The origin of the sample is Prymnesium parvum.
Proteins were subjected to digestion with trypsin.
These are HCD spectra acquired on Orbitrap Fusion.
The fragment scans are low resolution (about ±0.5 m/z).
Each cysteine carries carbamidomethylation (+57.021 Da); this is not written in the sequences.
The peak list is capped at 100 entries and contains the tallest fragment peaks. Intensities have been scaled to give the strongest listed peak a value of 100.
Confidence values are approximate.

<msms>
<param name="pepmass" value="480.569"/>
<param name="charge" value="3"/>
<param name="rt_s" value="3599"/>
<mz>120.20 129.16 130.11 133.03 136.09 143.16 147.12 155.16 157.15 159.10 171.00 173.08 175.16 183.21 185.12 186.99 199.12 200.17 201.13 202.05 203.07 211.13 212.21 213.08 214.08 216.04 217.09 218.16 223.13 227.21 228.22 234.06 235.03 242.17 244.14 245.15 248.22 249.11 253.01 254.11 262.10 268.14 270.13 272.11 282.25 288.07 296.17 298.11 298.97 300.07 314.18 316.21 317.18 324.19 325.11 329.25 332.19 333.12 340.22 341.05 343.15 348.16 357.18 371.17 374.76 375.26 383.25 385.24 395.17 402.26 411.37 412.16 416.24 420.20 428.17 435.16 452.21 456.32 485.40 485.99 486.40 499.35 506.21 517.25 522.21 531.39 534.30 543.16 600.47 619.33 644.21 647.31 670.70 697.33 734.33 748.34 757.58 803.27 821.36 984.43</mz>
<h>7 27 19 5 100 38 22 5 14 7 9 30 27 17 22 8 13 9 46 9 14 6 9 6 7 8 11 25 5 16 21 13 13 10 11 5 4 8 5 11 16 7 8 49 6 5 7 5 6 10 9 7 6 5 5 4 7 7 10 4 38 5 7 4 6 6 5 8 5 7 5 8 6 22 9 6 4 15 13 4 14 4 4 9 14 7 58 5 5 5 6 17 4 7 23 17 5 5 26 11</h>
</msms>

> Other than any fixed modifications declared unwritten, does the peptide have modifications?
No, nothing to report.

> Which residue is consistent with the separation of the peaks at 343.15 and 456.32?
The distance between the peaks is 113.17, which fits the residue mass of leucine or isoleucine (L/I), 113.08.

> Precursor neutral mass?
From (m/z − 1.00728) × 3 we get 1438.685 Da.

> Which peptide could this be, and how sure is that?
AAEAIYSSLNSDAK
Reliability: 0.99

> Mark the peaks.
| m/z | ion |
|---|---|
| 147.12 | y1 +K |
| 218.16 | y2 +A |
| 333.12 | y3 +D |
| 420.20 | y4 +S |
| 534.30 | y5 +N |
| 647.31 | y6 +L |
| 734.33 | y7 +S |
| 821.36 | y8 +S |
| 411.37 | y8++ |
| 984.43 | y9 +Y |
| 143.16 | b2 +AA |
| 272.11 | b3 +E |
| 343.15 | b4 +A |
| 456.32 | b5 +I |
| 619.33 | b6 +Y |
| 201.13 | y2-NH3 |
| 517.25 | y5-NH3 |
| 254.11 | b3-H2O |
| 325.11 | b4-H2O |
| 244.14 | a3 |
| 136.09 | imm Y |

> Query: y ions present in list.
y1, y2, y3, y4, y5, y6, y7, y8 and y9.

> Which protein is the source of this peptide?
Mitochondrial phosphate carrier protein (AB1Y20_000962, A0AB34K9N9), residues 226 to 239.

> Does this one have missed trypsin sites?
None present.